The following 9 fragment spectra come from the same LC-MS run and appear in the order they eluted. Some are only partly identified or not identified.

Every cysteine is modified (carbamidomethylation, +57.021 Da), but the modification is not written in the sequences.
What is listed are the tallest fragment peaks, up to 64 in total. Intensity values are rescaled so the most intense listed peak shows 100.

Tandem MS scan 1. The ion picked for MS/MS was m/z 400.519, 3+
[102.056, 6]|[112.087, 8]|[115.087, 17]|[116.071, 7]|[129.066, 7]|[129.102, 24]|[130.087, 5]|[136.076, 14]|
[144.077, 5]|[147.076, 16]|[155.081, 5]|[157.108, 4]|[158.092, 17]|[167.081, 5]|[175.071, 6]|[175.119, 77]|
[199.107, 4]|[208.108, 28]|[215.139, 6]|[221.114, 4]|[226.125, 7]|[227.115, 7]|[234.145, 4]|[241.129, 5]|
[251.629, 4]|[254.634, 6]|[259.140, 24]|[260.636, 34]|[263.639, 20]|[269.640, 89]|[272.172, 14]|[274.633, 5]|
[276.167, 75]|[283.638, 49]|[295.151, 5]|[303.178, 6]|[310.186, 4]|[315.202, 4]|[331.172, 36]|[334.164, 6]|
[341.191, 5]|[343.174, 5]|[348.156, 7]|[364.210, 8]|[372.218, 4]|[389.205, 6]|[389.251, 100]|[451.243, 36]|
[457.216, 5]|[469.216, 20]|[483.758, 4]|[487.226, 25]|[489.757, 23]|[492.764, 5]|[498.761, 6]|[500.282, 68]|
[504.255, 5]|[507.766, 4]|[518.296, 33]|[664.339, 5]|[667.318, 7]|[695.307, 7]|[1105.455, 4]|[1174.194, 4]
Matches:
1) SSRSS[Phospho]PELTR (confidence 85%)
2) SSRS[Phospho]SPELTR (confidence 15%)
Mods: phosphorylation on S5
Source protein: Serine/arginine repetitive matrix protein 2 (SRRM2, Q9UQ35)
Location: 1690-1699
Ion assignments, assuming the first: 102.056 is immonium E, 112.087 is immonium R-17, 147.076 is a2, 157.108 is y1-18, 158.092 is y1-17, 175.071 is b2, 175.119 is y1, 215.139 is internal-LT, 259.140 is y2-17, 276.167 is y2, 303.178 is a3, 331.172 is b3, 389.251 is y3, 487.226 is b5-98, 500.282 is y4-18, 507.766 is y9-98^2, 518.296 is y4

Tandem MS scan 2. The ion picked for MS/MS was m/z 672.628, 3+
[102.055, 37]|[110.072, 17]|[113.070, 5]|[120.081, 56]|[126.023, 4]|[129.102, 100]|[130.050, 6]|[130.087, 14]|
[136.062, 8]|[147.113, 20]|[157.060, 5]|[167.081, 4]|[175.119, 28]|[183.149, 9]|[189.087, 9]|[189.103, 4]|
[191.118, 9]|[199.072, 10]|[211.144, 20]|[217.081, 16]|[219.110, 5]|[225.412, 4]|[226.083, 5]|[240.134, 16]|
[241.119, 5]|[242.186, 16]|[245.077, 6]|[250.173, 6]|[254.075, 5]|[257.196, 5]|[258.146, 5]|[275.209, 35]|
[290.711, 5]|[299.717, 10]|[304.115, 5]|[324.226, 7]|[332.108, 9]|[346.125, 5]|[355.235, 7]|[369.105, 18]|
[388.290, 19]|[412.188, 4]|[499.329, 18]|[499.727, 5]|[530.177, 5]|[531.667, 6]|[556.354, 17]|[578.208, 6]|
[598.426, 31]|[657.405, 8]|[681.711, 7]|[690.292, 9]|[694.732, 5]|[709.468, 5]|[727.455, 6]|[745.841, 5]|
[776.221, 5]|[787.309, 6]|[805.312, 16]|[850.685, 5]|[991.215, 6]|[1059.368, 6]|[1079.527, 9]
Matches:
1) KESESEDS[Phospho]SDDEPLIKK (confidence 50%)
2) KESESEDSS[Phospho]DDEPLIKK (confidence 45%)
Source protein: Protein DEK (DEK, P35659)
Location: 299-315
Ion assignments, assuming the first: 102.055 is immonium E, 129.102 is y1-18, 130.087 is y1-17, 147.113 is y1, 240.134 is b2-18, 241.119 is b2-17, 257.196 is y2-18, 258.146 is b2, 275.209 is y2, 299.717 is y5^2, 304.115 is internal-SES, 324.226 is internal-PLI, 332.108 is internal-SED, 346.125 is internal-ESE, 355.235 is y6-18^2, 388.290 is y3, 530.177 is b9^2, 598.426 is y5, 690.292 is b6, 787.309 is b7-18, 805.312 is b7

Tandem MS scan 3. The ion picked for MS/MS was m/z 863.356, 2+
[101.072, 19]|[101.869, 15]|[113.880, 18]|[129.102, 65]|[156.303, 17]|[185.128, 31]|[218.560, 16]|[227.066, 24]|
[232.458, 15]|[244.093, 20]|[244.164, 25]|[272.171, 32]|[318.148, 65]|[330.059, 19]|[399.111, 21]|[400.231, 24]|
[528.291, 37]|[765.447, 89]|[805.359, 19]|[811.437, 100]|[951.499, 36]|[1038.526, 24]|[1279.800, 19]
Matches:
1) QDDGSSSAS[Phospho]PSVQGAPR (confidence 90%)
Mods: phosphorylation on S9
Source protein: WAS protein family homolog 6 (WASH6P, Q9NQA3)
Location: 319-335
Ion assignments: 101.072 is a1, 227.066 is b2-17, 244.093 is b2, 272.171 is y2, 399.111 is b4-17, 400.231 is y4, 528.291 is y5, 811.437 is y8, 951.499 is y10-98, 1038.526 is y11-98

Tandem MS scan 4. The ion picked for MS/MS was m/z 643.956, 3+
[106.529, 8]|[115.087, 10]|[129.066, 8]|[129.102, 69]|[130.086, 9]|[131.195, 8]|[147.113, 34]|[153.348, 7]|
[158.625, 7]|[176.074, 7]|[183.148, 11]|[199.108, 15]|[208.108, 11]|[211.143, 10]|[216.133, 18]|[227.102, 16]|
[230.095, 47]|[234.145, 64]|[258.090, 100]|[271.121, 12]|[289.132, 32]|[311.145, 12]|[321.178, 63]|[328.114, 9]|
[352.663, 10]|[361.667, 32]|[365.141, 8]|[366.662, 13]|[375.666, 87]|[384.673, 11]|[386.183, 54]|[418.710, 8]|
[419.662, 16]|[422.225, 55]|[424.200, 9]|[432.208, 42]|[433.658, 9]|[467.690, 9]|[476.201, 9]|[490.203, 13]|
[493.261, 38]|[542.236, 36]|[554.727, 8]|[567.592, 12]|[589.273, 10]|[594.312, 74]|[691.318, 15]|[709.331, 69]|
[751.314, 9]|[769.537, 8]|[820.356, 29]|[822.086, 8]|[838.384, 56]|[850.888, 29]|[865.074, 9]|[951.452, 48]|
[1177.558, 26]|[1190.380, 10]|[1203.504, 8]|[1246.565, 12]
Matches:
1) IPCKSS[Phospho]PELEDTATSSK (confidence 80%)
2) IPCKS[Phospho]SPELEDTATSSK (confidence 15%)
Source protein: Proliferation marker protein Ki-67 (MKI67, P46013)
Location: 2823-2839
Ion assignments, assuming the first: 129.102 is y1-18, 130.086 is y1-17, 147.113 is y1, 183.148 is a2, 199.108 is internal-PE-28, 211.143 is b2, 216.133 is y2-18, 227.102 is internal-PE, 230.095 is internal-PC-28, 234.145 is y2, 258.090 is internal-PC, 289.132 is internal-CK, 321.178 is y3, 386.183 is internal-PCK, 422.225 is y4, 490.203 is b8^2, 493.261 is y5, 589.273 is y11^2, 594.312 is y6, 691.318 is y7-18, 709.331 is y7, 820.356 is y8-18, 838.384 is y8, 951.452 is y9, 1177.558 is y11, 1203.504 is b10-18, 1246.565 is y12-98

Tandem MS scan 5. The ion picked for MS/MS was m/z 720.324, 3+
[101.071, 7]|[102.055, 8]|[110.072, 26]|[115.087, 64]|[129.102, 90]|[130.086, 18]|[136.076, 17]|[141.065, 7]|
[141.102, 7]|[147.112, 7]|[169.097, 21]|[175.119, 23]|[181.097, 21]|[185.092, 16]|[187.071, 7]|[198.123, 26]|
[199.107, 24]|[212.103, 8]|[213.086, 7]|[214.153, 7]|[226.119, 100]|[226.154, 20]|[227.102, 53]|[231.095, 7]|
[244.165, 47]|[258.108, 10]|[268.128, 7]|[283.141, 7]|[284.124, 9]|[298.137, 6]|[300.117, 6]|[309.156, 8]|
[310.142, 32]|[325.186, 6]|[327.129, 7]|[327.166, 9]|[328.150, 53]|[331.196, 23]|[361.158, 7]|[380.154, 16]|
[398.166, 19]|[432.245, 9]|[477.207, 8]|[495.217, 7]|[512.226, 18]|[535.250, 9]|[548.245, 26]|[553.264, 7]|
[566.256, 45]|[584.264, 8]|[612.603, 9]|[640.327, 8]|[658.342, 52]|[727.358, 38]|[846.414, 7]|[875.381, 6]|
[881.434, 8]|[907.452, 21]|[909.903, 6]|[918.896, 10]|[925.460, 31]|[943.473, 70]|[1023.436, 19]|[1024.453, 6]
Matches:
1) EGAASPAPETPQPTS[Phospho]PETSPK (confidence 70%)
2) EGAASPAPET[Phospho]PQPTSPETSPK (confidence 15%)
3) EGAAS[Phospho]PAPETPQPTSPETSPK (confidence 10%)
Source protein: Coiled-coil domain-containing protein 9 (CCDC9, Q9Y3X0)
Location: 372-392
Ion assignments, assuming the first: 101.071 is immonium Q, 102.055 is a1, 129.102 is y1-18, 130.086 is y1-17, 147.112 is y1, 187.071 is b2, 226.154 is y2-18, 244.165 is y2, 258.108 is b3, 298.137 is internal-APE, 309.156 is internal-TPQ-18, 310.142 is internal-PET-18, 327.166 is internal-TPQ, 328.150 is internal-PET, 331.196 is y3, 398.166 is b5-18, 432.245 is y4, 495.217 is b6-18, 512.226 is y9^2, 553.264 is internal-PETPQ, 566.256 is b7-18, 584.264 is b7, 640.327 is y6-18, 658.342 is y6, 727.358 is y7-98, 925.460 is y9-98, 1023.436 is y9

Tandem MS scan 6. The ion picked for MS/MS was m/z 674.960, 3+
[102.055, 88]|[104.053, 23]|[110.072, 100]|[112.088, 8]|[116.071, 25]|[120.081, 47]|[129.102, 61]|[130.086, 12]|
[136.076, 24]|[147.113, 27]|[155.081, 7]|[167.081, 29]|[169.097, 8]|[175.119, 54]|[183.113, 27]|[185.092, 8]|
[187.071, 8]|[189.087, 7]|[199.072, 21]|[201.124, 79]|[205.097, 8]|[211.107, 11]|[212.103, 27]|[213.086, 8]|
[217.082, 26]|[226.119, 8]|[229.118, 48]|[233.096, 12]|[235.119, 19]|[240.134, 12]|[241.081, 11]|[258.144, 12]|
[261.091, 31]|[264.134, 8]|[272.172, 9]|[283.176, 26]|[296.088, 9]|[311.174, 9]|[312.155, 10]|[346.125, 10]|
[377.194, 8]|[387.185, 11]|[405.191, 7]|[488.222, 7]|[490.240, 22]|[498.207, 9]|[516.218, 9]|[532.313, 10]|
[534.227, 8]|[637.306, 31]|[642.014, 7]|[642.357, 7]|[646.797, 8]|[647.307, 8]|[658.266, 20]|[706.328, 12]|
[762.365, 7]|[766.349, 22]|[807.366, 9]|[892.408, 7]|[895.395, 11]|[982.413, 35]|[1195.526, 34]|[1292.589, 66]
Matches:
1) VET[Phospho]PSHPGGVSEEFWER (confidence 95%)
Mods: phosphorylation on T3
Source protein: Pre-mRNA-splicing factor ATP-dependent RNA helicase PRP16 (DHX38, Q92620)
Location: 115-131
Ion assignments: 102.055 is immonium E, 110.072 is immonium H, 112.088 is immonium R-17, 120.081 is immonium F, 155.081 is internal-PG, 167.081 is internal-PS-18, 175.119 is y1, 185.092 is internal-PS, 189.087 is internal-SE-28, 199.072 is internal-SE-18, 201.124 is a2, 211.107 is b2-18, 212.103 is internal-PGG, 217.082 is internal-SE, 229.118 is b2, 235.119 is internal-HP, 312.155 is b3-98, 346.125 is internal-SEE, 490.240 is y3, 637.306 is y4, 646.797 is y11^2, 706.328 is y12-18^2, 766.349 is y5, 807.366 is y14^2, 895.395 is y6, 982.413 is y7, 1195.526 is y10, 1292.589 is y11

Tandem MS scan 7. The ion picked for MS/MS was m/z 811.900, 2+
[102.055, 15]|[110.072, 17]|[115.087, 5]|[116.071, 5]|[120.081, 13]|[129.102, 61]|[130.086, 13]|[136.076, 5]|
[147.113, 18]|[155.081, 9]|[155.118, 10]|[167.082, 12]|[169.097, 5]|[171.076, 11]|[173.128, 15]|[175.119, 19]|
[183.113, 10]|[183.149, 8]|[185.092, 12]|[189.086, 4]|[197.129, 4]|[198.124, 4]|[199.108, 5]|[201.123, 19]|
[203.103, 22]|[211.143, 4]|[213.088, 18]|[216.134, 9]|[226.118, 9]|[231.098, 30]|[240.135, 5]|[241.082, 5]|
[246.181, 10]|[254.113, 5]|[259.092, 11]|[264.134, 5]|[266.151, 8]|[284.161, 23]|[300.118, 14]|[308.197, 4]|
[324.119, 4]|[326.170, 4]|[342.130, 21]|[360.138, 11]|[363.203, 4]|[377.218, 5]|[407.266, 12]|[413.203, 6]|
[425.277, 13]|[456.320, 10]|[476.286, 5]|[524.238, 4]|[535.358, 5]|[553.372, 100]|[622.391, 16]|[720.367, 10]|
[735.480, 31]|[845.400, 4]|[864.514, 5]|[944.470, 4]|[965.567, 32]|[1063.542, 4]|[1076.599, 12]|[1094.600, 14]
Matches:
1) LSTEETEIS[Phospho]PPLVK (confidence 99%)
Mods: phosphorylation on S9
Source protein: Synphilin-1 (SNCAIP, Q9Y6H5)
Location: 231-244
Ion assignments: 102.055 is immonium E, 129.102 is y1-18, 130.086 is y1-17, 147.113 is y1, 171.076 is internal-ST-18, 173.128 is a2, 183.113 is b2-18, 183.149 is internal-PL-28, 189.086 is internal-ST, 201.123 is b2, 203.103 is internal-TE-28, 211.143 is internal-PL, 213.088 is internal-TE-18, 231.098 is internal-TE, 241.082 is internal-EE-18, 246.181 is y2, 259.092 is internal-EE, 284.161 is b3-18, 308.197 is internal-PPL, 342.130 is internal-TEE-18, 360.138 is internal-TEE, 407.266 is internal-PPLV, 413.203 is b4-18, 456.320 is y4, 553.372 is y5, 622.391 is y6-98, 720.367 is y6, 735.480 is y7-98, 864.514 is y8-98, 965.567 is y9-98, 1063.542 is y9, 1094.600 is y10-98

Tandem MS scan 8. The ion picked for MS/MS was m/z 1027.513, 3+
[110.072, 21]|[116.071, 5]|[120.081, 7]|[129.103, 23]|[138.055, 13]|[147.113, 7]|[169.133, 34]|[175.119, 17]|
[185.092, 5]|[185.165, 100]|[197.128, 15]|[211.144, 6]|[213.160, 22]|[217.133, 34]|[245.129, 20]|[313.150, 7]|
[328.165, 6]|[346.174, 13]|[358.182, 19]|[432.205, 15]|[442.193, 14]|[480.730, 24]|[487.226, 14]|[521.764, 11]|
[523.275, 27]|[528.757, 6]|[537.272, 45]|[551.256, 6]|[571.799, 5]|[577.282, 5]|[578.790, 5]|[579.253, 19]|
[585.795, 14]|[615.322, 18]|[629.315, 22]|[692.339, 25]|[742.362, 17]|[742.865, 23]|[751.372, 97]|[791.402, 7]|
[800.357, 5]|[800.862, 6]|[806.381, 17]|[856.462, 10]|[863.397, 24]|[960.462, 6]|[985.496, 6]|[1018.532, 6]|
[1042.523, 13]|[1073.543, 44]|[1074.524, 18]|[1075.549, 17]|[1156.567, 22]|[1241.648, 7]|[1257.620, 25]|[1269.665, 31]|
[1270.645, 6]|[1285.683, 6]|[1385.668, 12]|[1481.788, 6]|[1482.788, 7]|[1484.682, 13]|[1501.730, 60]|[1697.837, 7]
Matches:
1) VIPSQEHLNGPLPVPFTNGEIQKENS[Phospho]R (confidence 99%)
Mods: phosphorylation on S26
Source protein: Na(+)/H(+) exchange regulatory cofactor NHE-RF1 (NHERF1, O14745)
Location: 244-270
Ion assignments: 110.072 is immonium H, 120.081 is immonium F, 169.133 is internal-PV-28, 175.119 is y1, 185.092 is internal-PS, 185.165 is a2, 197.128 is internal-PV, 211.144 is internal-IP, 213.160 is b2, 217.133 is internal-PF-28, 245.129 is internal-PF, 313.150 is internal-PSQ, 328.165 is internal-PFT-18, 346.174 is internal-PFT, 358.182 is y3-98, 442.193 is internal-PSQE, 487.226 is y4-98, 521.764 is y9-98^2, 578.790 is y10-98^2, 579.253 is internal-PSQEH, 615.322 is y5-98, 629.315 is y11-98^2, 692.339 is internal-PSQEHL, 751.372 is y13-98^2, 791.402 is b7, 800.357 is y13^2, 800.862 is y13^2 13C, 856.462 is y7-98, 985.496 is y8-98, 1018.532 is b9, 1042.523 is y9-98, 1075.549 is b10, 1156.567 is y10-98, 1257.620 is y11-98, 1285.683 is b12, 1481.788 is b14, 1482.788 is b14 13C, 1501.730 is y13-98, 1697.837 is y15-98

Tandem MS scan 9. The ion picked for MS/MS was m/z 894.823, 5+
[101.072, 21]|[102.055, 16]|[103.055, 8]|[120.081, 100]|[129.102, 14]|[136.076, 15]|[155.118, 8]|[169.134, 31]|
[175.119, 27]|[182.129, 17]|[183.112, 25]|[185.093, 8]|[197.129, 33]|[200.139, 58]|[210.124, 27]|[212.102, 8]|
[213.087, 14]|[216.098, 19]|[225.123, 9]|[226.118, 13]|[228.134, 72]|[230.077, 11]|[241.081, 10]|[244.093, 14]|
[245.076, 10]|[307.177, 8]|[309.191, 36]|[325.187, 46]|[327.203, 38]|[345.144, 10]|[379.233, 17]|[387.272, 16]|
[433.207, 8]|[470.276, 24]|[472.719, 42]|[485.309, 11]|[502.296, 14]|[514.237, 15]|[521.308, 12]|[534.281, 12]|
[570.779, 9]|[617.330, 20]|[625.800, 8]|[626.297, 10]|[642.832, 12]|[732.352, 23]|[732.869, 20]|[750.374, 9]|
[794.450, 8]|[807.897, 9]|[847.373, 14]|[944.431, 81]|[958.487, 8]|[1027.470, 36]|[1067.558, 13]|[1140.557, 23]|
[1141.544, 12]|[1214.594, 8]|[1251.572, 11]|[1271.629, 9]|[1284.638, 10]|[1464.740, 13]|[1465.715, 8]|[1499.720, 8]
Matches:
1) QVVPPFKPNISGEFGLDNFDSQFTNEPVQLT[Phospho]PDDDDIVR (confidence 90%)
Mods: phosphorylation on T31
Source protein: Protein kinase C iota type (PRKCI, P41743)
Location: 534-572
Ion assignments: 101.072 is a1, 102.055 is immonium E, 120.081 is immonium F, 169.134 is internal-VP-28, 175.119 is y1, 185.093 is internal-PD-28, 197.129 is internal-VP, 200.139 is a2, 210.124 is b2-18, 212.102 is internal-PN, 213.087 is internal-PD, 216.098 is internal-SQ, 228.134 is b2, 230.077 is internal-DN, 244.093 is internal-NE, 309.191 is b3-18, 325.187 is internal-PNI, 327.203 is b3, 387.272 is y3, 433.207 is internal-FGLD, 470.276 is internal-PPFK, 472.719 is y8^2, 502.296 is y4, 514.237 is y9-98^2, 521.308 is b5, 570.779 is y10-98^2, 617.330 is y5, 732.352 is y6, 732.869 is y13-98^2, 847.373 is y7, 944.431 is y8, 1140.557 is y10-98, 1464.740 is y13-98

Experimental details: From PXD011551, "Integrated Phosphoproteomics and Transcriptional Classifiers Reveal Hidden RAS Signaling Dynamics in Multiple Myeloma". The analysed material came from Homo sapiens. Conditions of this sample: health: multiple myeloma; strain: MM.1S; extract: phosphopeptide enrichment (Fe3+-IMAC). Proteolysis was carried out with trypsin. Fragmentation was carried out by HCD, with Q Exactive Plus as the instrument.